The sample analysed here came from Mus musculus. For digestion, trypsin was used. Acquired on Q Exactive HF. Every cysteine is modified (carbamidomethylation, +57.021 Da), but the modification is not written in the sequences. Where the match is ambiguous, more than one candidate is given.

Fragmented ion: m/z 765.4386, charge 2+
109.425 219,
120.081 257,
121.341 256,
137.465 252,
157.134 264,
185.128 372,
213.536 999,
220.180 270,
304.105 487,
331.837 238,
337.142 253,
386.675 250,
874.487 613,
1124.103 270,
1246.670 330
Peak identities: 874.487 [y7], 1246.670 [y11], 185.128 [b2], 157.134 [a2]
Likeliest peptide: LAVTASIHVYSIQK - low, 60% or something unlisted - low, 40%
Neutral mass: 1528.863 Da